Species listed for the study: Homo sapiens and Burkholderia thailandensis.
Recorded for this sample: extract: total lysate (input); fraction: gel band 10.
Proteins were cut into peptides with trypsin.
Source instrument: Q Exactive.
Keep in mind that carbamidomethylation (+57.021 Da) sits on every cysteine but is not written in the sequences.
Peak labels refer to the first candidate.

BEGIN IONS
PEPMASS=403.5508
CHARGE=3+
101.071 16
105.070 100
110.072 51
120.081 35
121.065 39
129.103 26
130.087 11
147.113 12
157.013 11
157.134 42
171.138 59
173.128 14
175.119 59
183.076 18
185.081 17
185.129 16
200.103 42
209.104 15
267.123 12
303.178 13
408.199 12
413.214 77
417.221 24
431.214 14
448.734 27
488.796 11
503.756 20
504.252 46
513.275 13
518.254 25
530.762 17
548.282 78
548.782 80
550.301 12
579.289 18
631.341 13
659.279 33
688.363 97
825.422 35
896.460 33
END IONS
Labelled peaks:
175.12,y1 +R
518.25,y4 +DVE
631.34,y5 +L
688.36,y6 +G
825.42,y7 +H
413.21,y7^2
896.46,y8 +A
448.73,y8^2
548.28,y10^2 +AQ
185.13,b2 +IA
503.76,y9-H2O^2
504.25,b5-NH3
157.13,a2
200.10,int. AQ
209.10,int. AH
408.20,int. AQAH
101.07,Imm-Q
110.07,Imm-H
548.78,y10^2 M+1
Candidate sequences:
#1 IAQAHGLDVER (0.99)
Formula: C51H85N17O17 | Error: -0.3 ppm | Explained intensity: 61% | Bond coverage: 8 of 10 | From protein: Methylglyoxal synthase (mgsA, Q2SZS7) | Organism: Burkholderia thailandensis | Observed mass: 1207.631 Da | Order taken from the database: D8-E10